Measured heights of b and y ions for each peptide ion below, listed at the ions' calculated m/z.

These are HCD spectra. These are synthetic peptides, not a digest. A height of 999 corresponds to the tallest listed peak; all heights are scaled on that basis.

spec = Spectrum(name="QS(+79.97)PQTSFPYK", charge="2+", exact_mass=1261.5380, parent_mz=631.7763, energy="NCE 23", mzs=[147.113, 296.064, 310.176, 407.229, 484.248, 554.297, 641.329, 742.377, 870.436, 967.488], intensities=[160, 340, 120, 999, 460, 340, 559, 480, 50, 569], assignment=["y1", "b2", "y2", "y3", "y8^2+", "y4", "y5", "y6", "y7", "y8"])

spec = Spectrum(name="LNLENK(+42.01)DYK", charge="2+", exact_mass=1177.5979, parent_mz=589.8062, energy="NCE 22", mzs=[147.113, 228.134, 310.176, 341.218, 425.203, 470.261, 476.243, 533.264, 584.304, 595.309, 709.352, 754.409, 838.394, 869.436, 951.478, 1032.500, 1065.521], intensities=[90, 999, 240, 220, 80, 100, 200, 230, 40, 90, 440, 30, 559, 110, 909, 30, 170], assignment=["y1", "b2", "y2", "b3", "y3", "b4", "y7^2+", "y8^2+", "b5", "y4", "y5", "b6", "y6", "b7", "y7", "b8", "y8"])

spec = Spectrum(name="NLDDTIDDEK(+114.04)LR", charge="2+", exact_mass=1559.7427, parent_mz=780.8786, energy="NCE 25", mzs=[175.119, 228.134, 288.203, 343.161, 458.188, 530.341, 552.288, 559.236, 609.802, 637.281, 659.383, 667.315, 672.320, 723.857, 774.410, 787.347, 889.437, 902.374, 1002.521, 1031.416, 1103.569, 1218.596, 1273.554, 1333.623, 1386.638], intensities=[120, 470, 90, 120, 140, 110, 40, 220, 60, 30, 150, 280, 90, 230, 270, 40, 999, 30, 470, 20, 340, 380, 30, 819, 30], assignment=["y1", "b2", "y2", "b3", "b4", "y3", "y8^2+", "b5", "y9^2+", "b10^2+", "y4", "y10^2+", "b6", "y11^2+", "y5", "b7", "y6", "b8", "y7", "b9", "y8", "y9", "b10", "y10", "b11"])

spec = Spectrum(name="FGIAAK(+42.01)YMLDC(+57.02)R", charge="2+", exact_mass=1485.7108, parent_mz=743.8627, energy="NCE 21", mzs=[175.119, 318.181, 335.150, 389.218, 450.177, 460.255, 563.261, 585.276, 630.361, 641.818, 694.301, 793.424, 857.364, 924.465, 1027.470, 1037.549, 1098.507, 1152.576, 1169.544], intensities=[80, 340, 370, 300, 509, 100, 360, 260, 579, 240, 450, 180, 999, 240, 579, 360, 759, 210, 559], assignment=["y1", "b3", "y2", "b4", "y3", "b5", "y4", "y9^2+", "b6", "y10^2+", "y5", "b7", "y6", "b8", "y7", "b9", "y8", "b10", "y9"])

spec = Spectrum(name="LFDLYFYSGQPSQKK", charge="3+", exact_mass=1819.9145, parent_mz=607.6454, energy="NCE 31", mzs=[147.113, 261.160, 275.208, 294.179, 358.208, 376.187, 430.235, 489.271, 490.298, 511.767, 585.301, 587.351, 652.334, 666.833, 715.410, 723.375, 772.431, 780.888, 799.403, 854.422, 859.463, 1022.527, 1169.595, 1332.658], intensities=[200, 390, 80, 70, 50, 759, 70, 60, 40, 230, 470, 859, 50, 599, 110, 310, 360, 999, 50, 549, 659, 709, 420, 110], assignment=["y1", "b2", "y2", "y5^2+", "y6^2+", "b3", "y8^2+", "b4", "y4", "y9^2+", "y10^2+", "y5", "b5", "y11^2+", "y6", "y12^2+", "y7", "y13^2+", "b6", "y14^2+", "y8", "y9", "y10", "y11"])

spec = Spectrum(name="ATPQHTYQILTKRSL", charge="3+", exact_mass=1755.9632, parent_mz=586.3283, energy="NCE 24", mzs=[173.092, 359.235, 464.220, 520.762, 577.304, 604.378, 611.861, 680.391, 717.462, 744.420, 792.946, 830.546], intensities=[244, 24, 24, 24, 73, 122, 73, 244, 73, 49, 999, 24], assignment=["b2", "y6^2+", "b8^2+", "b9^2+", "b10^2+", "y5", "y10^2+", "y11^2+", "y6", "y12^2+", "y13^2+", "y7"])

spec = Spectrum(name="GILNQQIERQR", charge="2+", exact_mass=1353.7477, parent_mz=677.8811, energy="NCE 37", mzs=[171.113, 175.119, 284.197, 303.178, 351.206, 398.240, 415.236, 459.279, 479.265, 526.298, 536.286, 588.321, 592.828, 649.370, 654.357, 701.405, 829.464, 896.484, 957.522, 1052.585, 1071.565, 1180.643, 1184.649], intensities=[839, 999, 370, 450, 50, 150, 70, 450, 180, 110, 360, 100, 460, 90, 80, 140, 110, 20, 100, 180, 160, 130, 60], assignment=["b2", "y1", "b3", "y2", "y5^2+", "b4", "y6^2+", "y3", "y7^2+", "b5", "y8^2+", "y4", "y9^2+", "y10^2+", "b6", "y5", "y6", "b8", "y7", "b9", "y8", "b10", "y9"])

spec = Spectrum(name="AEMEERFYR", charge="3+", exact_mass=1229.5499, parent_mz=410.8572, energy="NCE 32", mzs=[175.119, 201.087, 321.180, 338.182, 385.701, 450.222, 485.251, 515.742, 580.264], intensities=[420, 120, 140, 60, 340, 180, 110, 999, 420], assignment=["y1", "b2", "y4^2+", "y2", "y5^2+", "y6^2+", "y3", "y7^2+", "y8^2+"])

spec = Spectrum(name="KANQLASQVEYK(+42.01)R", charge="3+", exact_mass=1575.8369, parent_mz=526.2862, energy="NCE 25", mzs=[175.119, 254.648, 278.166, 313.685, 314.182, 319.169, 345.224, 357.201, 368.703, 421.230, 432.732, 442.241, 470.764, 476.248, 508.288, 535.285, 555.325, 626.362, 637.330, 713.394, 736.399, 841.453, 864.457, 940.521, 951.489, 1022.527, 1069.564], intensities=[40, 40, 110, 210, 40, 30, 80, 80, 130, 80, 30, 120, 120, 30, 509, 30, 150, 320, 999, 100, 529, 509, 60, 80, 70, 10, 30], assignment=["y1", "y3^2+", "b5^2+", "b6^2+", "b3", "y4^2+", "y2", "b7^2+", "y5^2+", "b8^2+", "y6^2+", "b4", "b9^2+", "y7^2+", "y3", "b10^2+", "b5", "b6", "y4", "b7", "y5", "b8", "y6", "b9", "y7", "y8", "b10"])